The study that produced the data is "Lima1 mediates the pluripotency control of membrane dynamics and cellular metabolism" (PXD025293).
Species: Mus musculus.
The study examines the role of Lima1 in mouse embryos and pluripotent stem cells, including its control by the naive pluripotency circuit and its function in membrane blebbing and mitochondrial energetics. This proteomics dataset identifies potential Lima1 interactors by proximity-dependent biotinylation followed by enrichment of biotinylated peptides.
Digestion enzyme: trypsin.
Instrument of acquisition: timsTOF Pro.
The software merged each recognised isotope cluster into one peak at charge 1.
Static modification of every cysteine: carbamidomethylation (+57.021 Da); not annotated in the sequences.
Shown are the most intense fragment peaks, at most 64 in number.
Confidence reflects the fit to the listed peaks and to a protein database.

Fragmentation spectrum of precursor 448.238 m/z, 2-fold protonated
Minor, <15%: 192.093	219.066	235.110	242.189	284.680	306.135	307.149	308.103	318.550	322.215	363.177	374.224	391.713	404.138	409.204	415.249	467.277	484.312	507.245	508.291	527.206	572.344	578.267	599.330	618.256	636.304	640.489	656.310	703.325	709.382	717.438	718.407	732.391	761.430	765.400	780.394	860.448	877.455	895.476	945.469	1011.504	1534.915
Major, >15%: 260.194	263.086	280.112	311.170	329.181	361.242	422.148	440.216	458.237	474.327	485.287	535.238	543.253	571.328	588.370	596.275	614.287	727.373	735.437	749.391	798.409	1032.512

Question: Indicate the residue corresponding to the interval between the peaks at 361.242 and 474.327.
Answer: The residue matching the gap of 113.085 is leucine or isoleucine (L/I), residue mass 113.084.

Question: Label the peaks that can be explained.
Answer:
mz,ion
260.194,y2
361.242,y3
474.327,y4
588.370,y5
735.437,y6
308.103,b2
422.148,b3
718.407,y6-NH3
404.138,b3-H2O
280.112,a2
311.170,int(NLT-H2O)
329.181,int(NLT)

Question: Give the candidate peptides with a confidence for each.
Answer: CFNLTIK (very high, 99%)

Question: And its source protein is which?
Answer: Histone deacetylase 1 (Hdac1, O09106), residues 273 to 279.